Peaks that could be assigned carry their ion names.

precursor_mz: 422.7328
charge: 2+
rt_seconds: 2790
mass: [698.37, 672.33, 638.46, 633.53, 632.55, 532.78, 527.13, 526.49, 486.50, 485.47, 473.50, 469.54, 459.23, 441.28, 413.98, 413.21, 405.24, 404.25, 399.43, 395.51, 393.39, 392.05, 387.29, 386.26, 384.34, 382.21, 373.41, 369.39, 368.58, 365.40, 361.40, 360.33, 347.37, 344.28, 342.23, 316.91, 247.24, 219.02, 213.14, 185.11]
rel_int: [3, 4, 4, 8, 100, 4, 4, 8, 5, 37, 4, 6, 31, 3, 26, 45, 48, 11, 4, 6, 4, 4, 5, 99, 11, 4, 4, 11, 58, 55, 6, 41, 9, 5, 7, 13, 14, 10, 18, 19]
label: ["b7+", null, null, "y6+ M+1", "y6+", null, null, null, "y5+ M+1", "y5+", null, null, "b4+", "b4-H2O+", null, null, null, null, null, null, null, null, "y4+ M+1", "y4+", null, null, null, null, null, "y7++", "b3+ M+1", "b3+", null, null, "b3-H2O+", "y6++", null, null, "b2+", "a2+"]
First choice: DPFVPAAK
Match confidence: almost certain
Mods: none | Molecular formula: C40H61N9O11 | Monoisotopic mass: 843.4491 Da | Matched intensity: 60% | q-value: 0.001 | Neutral mass: 843.451 Da | Stretches of unproven order: P5-A7

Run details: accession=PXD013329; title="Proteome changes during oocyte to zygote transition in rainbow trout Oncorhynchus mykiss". The sample derives from Oncorhynchus mykiss. Recorded for this sample: material: egg; extract: 1% SDS lysate, in-gel trypsin digest. Enzymatic digestion was performed using trypsin. The fragmentation method was CID, and the measurements were made on LTQ Orbitrap Elite. Low-resolution MS/MS; allow 0.5 m/z on fragment masses.